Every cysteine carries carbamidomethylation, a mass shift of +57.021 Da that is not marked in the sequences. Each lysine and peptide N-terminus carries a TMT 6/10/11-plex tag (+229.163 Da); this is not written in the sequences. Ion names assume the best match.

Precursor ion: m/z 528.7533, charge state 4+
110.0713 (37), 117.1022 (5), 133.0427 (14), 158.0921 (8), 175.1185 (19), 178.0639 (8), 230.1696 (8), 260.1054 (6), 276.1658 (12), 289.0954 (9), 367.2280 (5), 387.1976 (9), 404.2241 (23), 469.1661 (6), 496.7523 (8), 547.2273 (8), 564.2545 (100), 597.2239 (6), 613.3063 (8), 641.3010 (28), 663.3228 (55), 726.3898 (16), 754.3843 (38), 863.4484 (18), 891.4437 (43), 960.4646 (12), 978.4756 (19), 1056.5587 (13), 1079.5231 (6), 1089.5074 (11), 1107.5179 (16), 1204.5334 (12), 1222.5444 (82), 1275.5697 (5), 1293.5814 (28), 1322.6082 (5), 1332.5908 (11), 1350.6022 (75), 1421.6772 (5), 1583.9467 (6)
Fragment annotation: y1+ at 175.1185; y2+ at 276.1658; y3+ at 404.2241; y4+ at 564.2545; y5+ at 663.3228; b1+ at 367.2280; b3+ at 641.3010; b4+ at 754.3843; b5+ at 891.4437; b6+ at 978.4756; b7+ at 1107.5179; b8+ at 1222.5444; b9+ at 1293.5814; b10+ at 1350.6022; y1-NH3+ at 158.0921; y3-NH3+ at 387.1976; y4-NH3+ at 547.2273; b6-H2O+ at 960.4646; b7-H2O+ at 1089.5074; b8-H2O+ at 1204.5334; b9-H2O+ at 1275.5697; b10-H2O+ at 1332.5908; a3+ at 613.3063; a4+ at 726.3898; a5+ at 863.4484; a7+ at 1079.5231; a10+ at 1322.6082; int. VC at 260.1054; int. CQ at 289.0954; int. HSED at 469.1661; imm(H) at 110.0713; imm(C(cam)) at 133.0427; intact tag at 230.1696
Best match: HNCIHSEDAGVVCQTR (prob. 99%)
Mods: only the fixed ones
Chemical formula: C82[13C]4H139N28[15N]O29S2
Precursor mass error: +0.1 ppm
Intensity explained: 94%
Cleavages seen: 14 of 15
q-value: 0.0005
Protein: SRCR domain-containing protein (NEMVEDRAFT_v1g109213, A7S8Y4)
Taxon: Nematostella vectensis
Residues the ladder does not order: N2-C3

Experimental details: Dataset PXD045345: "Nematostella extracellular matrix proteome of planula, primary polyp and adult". This one is from Nematostella vectensis. Experimental condition: material: decellularized mesoglea (extracellular matrix). Cleaved with trypsin. Which instrument? Q Exactive.